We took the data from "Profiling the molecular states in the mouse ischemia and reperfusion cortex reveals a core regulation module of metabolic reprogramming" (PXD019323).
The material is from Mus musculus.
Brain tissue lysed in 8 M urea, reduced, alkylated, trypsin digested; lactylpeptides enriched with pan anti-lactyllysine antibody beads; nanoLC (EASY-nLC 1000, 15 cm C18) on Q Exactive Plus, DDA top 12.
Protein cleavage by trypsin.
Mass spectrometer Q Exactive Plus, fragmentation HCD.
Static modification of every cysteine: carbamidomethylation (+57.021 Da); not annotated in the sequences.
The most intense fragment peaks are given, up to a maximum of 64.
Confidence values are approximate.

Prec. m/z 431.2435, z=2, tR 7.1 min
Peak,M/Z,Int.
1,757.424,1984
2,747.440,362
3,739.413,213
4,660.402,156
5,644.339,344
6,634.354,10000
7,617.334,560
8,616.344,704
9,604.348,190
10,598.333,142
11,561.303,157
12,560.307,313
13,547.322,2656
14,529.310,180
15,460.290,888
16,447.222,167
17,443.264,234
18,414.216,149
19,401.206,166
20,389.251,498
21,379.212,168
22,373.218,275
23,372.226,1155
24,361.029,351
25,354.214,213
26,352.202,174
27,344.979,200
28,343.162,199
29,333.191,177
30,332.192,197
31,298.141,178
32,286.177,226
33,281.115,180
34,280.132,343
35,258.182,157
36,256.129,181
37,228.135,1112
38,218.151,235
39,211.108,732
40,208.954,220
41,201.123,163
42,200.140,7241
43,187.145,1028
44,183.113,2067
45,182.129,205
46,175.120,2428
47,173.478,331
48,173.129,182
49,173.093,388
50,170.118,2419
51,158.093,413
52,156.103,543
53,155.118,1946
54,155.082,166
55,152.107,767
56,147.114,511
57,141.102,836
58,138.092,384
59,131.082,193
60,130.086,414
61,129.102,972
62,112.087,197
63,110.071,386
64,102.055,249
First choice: NLSSAK(+86.04)R (strong)
Mods: hydroxyisobutyrylation on K6
Elemental formula: C35H64N12O13
Explained intensity: 62%
Bonds covered: 6 of 6
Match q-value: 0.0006
Taxon: Mus musculus
Fragment matches: y1 175.120, y2 389.251, y3 460.290, y4 547.322, y5 634.354, y6 747.440, b2 228.135, y1-NH3 158.093, y2-NH3 372.226, y3-NH3 443.264, y4-H2O 529.310, y5-H2O 616.344, b2-NH3 211.108, b3-NH3 298.141, a2 200.140, int(LS-CO) 173.129, int(LS-H2O) 183.113, int(LS) 201.123, int(AK(+86.04)-CO) 258.182, int(AK(+86.04)) 286.177, imm(R-NH3) 112.087